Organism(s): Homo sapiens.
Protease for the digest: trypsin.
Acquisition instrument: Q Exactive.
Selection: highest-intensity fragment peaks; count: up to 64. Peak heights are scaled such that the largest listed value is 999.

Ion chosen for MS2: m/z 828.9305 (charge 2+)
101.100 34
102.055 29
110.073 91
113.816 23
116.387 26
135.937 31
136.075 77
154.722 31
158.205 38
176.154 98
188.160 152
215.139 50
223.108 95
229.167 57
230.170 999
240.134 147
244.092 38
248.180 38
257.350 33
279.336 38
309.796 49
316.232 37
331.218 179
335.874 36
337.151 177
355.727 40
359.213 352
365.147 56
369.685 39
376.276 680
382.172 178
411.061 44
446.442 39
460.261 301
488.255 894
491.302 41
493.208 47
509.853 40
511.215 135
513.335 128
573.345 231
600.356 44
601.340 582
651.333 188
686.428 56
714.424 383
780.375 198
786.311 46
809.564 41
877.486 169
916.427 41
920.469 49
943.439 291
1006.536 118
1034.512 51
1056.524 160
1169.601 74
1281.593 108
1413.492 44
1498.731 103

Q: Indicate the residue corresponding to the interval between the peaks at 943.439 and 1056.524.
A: The gap amounts to 113.085; the matching residue is leucine or isoleucine (L/I) at residue mass 113.084.

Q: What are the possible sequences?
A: (+229.16)-EEIIYEC(+57.02)DK(+229.16) - 99%

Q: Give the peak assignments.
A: {"376.276": "y(1)", "491.302": "y(2)", "651.333": "y(3)", "780.375": "y(4)", "943.439": "y(5)", "1056.524": "y(6)", "1169.601": "y(7)", "359.213": "b(1)", "488.255": "b(2)", "601.340": "b(3)", "714.424": "b(4)", "877.486": "b(5)", "1006.536": "b(6)", "1281.593": "b(8)", "331.218": "a(1)", "460.261": "a(2)", "573.345": "a(3)", "686.428": "a(4)", "102.055": "E immonium", "136.075": "Y immonium", "230.170": "intact tag"}

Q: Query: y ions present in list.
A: y1, y2, y3, y4, y5, y6 and y7.